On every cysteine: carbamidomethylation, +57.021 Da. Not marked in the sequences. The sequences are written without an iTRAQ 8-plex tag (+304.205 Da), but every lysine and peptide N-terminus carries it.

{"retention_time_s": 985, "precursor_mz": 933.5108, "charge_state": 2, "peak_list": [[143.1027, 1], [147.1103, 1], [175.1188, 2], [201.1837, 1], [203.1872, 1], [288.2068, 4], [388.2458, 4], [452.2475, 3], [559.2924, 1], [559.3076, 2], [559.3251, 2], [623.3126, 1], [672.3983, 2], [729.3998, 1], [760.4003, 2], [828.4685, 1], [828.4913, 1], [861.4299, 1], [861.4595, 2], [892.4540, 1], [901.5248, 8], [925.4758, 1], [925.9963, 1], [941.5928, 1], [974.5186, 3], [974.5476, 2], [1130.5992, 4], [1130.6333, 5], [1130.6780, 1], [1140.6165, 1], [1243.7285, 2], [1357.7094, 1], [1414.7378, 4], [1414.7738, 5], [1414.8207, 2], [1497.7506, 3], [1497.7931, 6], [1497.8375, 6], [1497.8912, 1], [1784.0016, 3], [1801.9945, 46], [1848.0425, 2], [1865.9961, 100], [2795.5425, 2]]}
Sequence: M[Oxidation]GNIGVLTGTQGEIR
Probability: 90%
Mods: oxidation on M1
Elemental formula: C71[13C]7H136N23[15N]O26S
Calculated monoisotopic mass: 1864.9984 Da
Protein: peroxidase (Ahy_A04g020868, A0A445DIV1)
Taxon: Arachis hypogaea
Observed mass: 1865.007 Da
What each peak is:
1865.9961	precursor
1130.6333	y_11
1414.7738	y_14
288.2068	y_2
452.2475	b_1
974.5186	y_9
175.1188	y_1
760.4003	y_7
672.3983	b_4-CH4SO
623.3126	b_3
861.4299	y_8
828.4913	b_6-CH4SO

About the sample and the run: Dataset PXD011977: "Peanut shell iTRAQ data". Sample: Arachis hypogaea. Digestion of the proteins employed trypsin. The experiment used TripleTOF 5600 as its mass spectrometer.